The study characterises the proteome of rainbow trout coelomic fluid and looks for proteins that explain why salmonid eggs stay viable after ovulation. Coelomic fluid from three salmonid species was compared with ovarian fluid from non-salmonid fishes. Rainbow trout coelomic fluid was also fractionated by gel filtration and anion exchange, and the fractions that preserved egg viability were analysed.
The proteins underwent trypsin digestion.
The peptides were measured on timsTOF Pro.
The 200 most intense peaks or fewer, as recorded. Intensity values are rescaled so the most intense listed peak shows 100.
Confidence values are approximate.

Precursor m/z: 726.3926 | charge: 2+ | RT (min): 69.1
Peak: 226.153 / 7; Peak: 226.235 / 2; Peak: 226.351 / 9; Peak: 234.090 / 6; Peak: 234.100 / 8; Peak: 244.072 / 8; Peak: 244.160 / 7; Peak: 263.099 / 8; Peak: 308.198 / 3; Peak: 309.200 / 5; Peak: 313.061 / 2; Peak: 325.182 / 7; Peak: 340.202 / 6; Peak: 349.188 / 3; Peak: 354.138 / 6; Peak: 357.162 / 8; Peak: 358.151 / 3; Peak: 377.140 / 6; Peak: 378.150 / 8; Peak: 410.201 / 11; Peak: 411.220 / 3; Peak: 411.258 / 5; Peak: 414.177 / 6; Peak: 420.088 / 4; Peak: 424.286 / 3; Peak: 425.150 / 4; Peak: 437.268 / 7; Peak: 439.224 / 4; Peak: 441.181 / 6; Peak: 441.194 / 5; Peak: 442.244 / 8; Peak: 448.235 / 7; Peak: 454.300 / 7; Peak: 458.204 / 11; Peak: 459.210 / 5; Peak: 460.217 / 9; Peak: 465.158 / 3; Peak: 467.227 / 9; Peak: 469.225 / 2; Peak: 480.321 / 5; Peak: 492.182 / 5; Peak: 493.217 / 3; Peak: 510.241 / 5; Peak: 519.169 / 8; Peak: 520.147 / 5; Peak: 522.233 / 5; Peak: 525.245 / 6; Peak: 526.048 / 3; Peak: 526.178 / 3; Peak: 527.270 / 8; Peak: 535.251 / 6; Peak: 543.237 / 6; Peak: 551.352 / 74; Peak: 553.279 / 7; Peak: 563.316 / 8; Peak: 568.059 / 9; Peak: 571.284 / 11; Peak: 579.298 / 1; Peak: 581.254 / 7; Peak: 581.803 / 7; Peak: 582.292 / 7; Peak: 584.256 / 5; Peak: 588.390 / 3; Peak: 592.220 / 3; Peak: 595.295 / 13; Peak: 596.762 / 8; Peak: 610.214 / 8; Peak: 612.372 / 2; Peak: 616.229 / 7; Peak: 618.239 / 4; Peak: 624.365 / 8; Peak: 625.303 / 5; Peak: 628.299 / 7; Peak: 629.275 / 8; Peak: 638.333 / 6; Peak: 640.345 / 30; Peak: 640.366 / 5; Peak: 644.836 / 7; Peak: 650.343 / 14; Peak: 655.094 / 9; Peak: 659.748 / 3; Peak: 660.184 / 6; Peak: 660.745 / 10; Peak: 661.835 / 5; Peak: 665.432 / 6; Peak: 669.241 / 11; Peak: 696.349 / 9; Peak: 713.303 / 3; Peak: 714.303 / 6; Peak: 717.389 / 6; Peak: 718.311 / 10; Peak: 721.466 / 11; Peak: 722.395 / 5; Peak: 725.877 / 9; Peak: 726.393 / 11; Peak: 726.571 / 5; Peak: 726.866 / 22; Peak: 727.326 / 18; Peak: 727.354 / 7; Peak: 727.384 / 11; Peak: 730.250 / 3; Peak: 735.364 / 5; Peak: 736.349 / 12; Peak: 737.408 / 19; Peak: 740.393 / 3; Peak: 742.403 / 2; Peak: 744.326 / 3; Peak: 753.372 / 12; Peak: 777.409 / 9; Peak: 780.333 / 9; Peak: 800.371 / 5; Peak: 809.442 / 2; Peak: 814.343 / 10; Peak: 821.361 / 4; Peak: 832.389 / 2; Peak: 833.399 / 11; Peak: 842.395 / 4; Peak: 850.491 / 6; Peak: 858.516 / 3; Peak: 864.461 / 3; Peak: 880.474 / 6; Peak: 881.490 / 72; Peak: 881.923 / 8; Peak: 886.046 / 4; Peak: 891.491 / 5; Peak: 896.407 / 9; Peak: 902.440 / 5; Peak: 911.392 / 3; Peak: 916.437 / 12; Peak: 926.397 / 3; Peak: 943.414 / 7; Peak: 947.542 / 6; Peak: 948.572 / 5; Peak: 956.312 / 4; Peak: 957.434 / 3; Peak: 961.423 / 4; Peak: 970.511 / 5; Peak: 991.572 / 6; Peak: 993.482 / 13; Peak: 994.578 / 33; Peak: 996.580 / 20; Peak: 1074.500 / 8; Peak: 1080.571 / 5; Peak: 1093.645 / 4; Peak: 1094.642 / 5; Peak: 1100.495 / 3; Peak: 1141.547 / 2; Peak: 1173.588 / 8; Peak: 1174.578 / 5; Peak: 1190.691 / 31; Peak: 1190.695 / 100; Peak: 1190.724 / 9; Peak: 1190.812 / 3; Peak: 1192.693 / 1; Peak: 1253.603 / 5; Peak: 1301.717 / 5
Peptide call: C(cam)TPVIC(cam)GLPPIPK
Confidence: 0.99
Molecular formula: C65H110N16O17S2; Monoisotopic mass: 1450.7676 Da; Error: +2.1 ppm; Explained intensity: 33%; Bonds covered: 8 of 12; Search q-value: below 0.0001
Identified fragments:
mz,ion
1190.695,y11
551.352,y5
881.490,y8
994.578,y9
640.345,int(PVIC(cam)GL)
458.204,b4
571.284,b5
726.393,parent 2+
721.466,y7
244.072,b2-H2O
244.160,y2
454.300,y4
226.153,y2-H2O
437.268,y4-NH3
553.279,b5-H2O
717.389,parent-H2O 2+
234.090,a2
459.210,b4 13C
411.258,int(TPVI)
1094.642,y10 13C
1093.645,y10
864.461,y8-NH3
308.198,int(LPP)
713.303,b6-H2O